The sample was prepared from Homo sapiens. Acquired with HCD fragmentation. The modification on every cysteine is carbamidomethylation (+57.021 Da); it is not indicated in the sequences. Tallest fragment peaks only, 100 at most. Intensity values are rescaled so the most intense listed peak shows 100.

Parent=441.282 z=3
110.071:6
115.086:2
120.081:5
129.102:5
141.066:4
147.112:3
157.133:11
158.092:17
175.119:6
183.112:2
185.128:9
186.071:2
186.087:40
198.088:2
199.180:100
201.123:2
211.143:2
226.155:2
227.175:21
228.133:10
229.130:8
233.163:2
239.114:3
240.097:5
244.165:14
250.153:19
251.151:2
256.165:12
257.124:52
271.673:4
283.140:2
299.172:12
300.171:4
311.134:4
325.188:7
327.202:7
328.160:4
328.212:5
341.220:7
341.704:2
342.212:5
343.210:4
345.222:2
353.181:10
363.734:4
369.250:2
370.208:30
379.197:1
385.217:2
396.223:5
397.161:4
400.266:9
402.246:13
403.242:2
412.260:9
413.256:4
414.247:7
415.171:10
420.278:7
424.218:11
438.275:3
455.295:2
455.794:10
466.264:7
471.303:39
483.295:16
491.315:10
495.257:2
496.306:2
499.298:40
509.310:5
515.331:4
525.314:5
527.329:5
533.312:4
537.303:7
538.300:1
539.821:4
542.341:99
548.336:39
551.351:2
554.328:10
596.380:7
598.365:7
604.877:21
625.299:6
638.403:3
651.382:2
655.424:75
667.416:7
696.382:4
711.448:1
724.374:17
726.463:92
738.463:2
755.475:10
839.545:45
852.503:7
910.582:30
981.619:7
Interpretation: IINAALALAARPK (99%)
Bonds covered: 12 of 12
Organism: Homo sapiens
Marked peaks: 147.112 = y1+ +K; 244.165 = y2+ +P; 400.266 = y3+ +R; 471.303 = y4+ +A; 542.341 = y5+ +A; 271.673 = y5++; 655.424 = y6+ +L; 328.212 = y6++; 726.463 = y7+ +A; 363.734 = y7++; 839.545 = y8+ +L; 420.278 = y8++; 910.582 = y9+ +A; 455.794 = y9++; 981.619 = y10+ +A; 491.315 = y10++; 548.336 = y11++ +N; 604.877 = y12++ +I; 227.175 = b2+ +II; 341.220 = b3+ +N; 483.295 = b5+ +AA; 596.380 = b6+ +L; 667.416 = b7+ +A; 129.102 = y1-H2O+; 226.155 = y2-H2O+; 525.314 = y5-NH3+; 638.403 = y6-NH3+; 539.821 = y11-NH3++; 466.264 = b5-NH3+; 199.180 = a2+; 455.295 = a5+; 157.133 = internal-AL-CO; 158.092 = internal-NA-CO; 185.128 = internal-AL; 186.087 = internal-NA; 228.133 = internal-IN; 256.165 = internal-AAL; 257.124 = internal-NAA; 299.172 = internal-INA; 327.202 = internal-AALA; 369.250 = internal-ALAL; 370.208 = internal-INAA